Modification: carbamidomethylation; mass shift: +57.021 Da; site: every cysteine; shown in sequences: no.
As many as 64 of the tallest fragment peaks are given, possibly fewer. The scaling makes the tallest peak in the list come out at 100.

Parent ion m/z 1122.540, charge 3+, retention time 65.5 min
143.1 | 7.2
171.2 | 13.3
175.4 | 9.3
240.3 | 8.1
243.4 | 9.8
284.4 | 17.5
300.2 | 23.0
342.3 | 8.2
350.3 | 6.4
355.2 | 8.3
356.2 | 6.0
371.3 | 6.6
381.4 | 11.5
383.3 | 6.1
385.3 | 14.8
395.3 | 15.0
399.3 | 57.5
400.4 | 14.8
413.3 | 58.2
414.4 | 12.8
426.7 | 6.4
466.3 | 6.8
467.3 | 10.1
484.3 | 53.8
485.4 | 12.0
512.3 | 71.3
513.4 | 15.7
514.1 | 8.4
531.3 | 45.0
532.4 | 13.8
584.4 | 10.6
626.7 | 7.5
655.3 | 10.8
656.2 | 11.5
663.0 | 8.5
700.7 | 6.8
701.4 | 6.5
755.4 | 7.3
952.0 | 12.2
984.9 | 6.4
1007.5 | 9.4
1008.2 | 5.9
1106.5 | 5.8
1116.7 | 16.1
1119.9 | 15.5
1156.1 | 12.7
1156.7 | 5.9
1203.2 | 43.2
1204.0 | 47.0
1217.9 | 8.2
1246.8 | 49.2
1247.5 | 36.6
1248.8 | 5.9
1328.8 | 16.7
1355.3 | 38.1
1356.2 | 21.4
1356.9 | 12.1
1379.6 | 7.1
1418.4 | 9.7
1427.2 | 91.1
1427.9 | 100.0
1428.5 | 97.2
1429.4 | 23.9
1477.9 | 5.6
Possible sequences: {"LGIEVPTYSPNSSQVYNDICERPVDSTPAR as its M+1 isotope": "35%", "LGIEVPTYSPNSSQVYN[+0.9840]DICERPVDSTPAR": "20%", "LGIEVPTYSPN[+0.9840]SSQVYNDICERPVDSTPAR": "15%", "LGIEVPTYSPNSSQ[+0.9840]VYNDICERPVDSTPAR": "15%"}
Source protein: Isoform 2 of C-terminal-binding protein 2 (Ctbp2, P56546-2)
Protein positions: 190-219
Species: Mus musculus
Neutral mass: 3364.598 Da (M+1 peak)
Explained peaks (top candidate):
1427.2  y25++
512.3  b5
413.3  b4
484.3  a5
1246.8  y22++
531.3  y5
1203.2  y21++
284.4  b3
1116.7  precursor-H2O+++
513.4  b5 iso1
1119.9  b20++
395.3  b4-H2O
385.3  a4
532.4  y5 iso1
171.2  b2
414.4  b4 iso1
952.0  y25+++
175.4  y1
143.1  a2
984.9  y26+++

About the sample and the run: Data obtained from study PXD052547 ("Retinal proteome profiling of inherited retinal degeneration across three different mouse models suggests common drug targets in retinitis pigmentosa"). The sample derives from Mus musculus. Experimental condition: material: retina; genotype: RhoP23H/WT heterozygous; health: retinitis pigmentosa model (autosomal dominant). Digestion of the proteins employed trypsin. For these measurements the instrument was Orbitrap Fusion Lumos and fragmentation was done by HCD. MS2 resolution: low (0.5 m/z tolerance).